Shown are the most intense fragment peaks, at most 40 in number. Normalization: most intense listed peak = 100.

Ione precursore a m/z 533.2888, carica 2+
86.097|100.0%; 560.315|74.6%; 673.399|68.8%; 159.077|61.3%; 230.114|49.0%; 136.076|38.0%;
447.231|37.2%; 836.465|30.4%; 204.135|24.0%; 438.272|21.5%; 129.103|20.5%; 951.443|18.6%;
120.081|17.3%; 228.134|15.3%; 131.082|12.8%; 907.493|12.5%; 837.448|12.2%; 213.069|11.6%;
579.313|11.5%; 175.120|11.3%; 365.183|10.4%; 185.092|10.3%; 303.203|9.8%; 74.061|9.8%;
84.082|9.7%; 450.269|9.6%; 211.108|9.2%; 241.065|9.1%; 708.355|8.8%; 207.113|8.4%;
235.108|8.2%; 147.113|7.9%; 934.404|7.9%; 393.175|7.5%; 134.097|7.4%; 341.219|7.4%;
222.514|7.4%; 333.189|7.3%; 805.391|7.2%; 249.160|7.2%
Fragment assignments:
y1 +R 175.12
y3 +AS 333.19
y4 +N 447.23
y5 +I 560.32
y6 +L 673.40
y7 +Y 836.47
y8 +A 907.49
b2 +TG 159.08
b3 +A 230.11
b4 +Y 393.18
a1 74.06
a2 131.08
a4 365.18
AY-CO internal 207.11
IN internal 228.13
AY internal 235.11
LIN internal 341.22
immonium L/I 86.10
immonium Y 136.08
Suggested sequence: TGAYLINASR - 0.99
Modified residues: none | Chemical formula: C46H76N14O15 | Theoretical neutral mass: 1064.5615 Da | Precursor error: +1.5 ppm | Matched intensity: 70% | Protein match: 2-oxoglutarate reductase (BJF96_g5875, A0A2J8F126) | Protein positions: 279-288 | Taxon: Verticillium dahliae

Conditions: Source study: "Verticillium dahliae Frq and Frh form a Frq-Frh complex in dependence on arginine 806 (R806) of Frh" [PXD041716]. The sample was obtained from Verticillium dahliae JR2. Conditions of this sample: strain: JR2; material: mycelium; medium: simulated xylem medium; time: 2 days; extract: GFP pull-down eluate. Digestion: trypsin. Analysis was carried out on Q Exactive HF. Fragments with a clear isotope pattern were recalculated as singly charged ions.